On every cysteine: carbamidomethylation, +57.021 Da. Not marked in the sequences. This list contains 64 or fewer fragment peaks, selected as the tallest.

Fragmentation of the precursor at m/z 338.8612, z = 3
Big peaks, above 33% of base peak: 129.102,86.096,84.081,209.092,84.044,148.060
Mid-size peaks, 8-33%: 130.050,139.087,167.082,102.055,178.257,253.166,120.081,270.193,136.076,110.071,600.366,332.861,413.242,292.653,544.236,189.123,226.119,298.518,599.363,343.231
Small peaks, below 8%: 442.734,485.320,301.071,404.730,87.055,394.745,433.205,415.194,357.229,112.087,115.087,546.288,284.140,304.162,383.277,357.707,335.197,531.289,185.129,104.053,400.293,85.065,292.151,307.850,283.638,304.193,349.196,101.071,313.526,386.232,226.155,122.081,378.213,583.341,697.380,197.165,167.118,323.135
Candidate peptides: {"IRLAQERE": 0.98}
Chemical formula: C42H75N15O14 | Calculated mass: 1013.5618 Da | Cleavages seen: 5 of 7 | Precursor neutral mass: 1013.562 Da
Annotated peaks: 84.044 [immonium E-H2O], 86.096 [immonium L/I], 101.071 [immonium Q], 102.055 [immonium E], 112.087 [immonium R-NH3], 130.050 [y1-H2O], 148.060 [y1], 253.166 [b2-NH3], 270.193 [b2], 304.162 [y2], 332.861 [prec-H2O^3], 383.277 [b3], 415.194 [y3-H2O], 433.205 [y3], 442.734 [y7-NH3^2], 544.236 [y4-NH3]

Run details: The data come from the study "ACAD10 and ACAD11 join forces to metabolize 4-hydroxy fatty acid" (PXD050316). Taxon: Homo sapiens. The sample: material: cell lysate affinity pull-down; extract: anti-HA pull-down. Digestion enzyme: Glu-C. The spectra come from Orbitrap Fusion Lumos, and fragmentation was by HCD.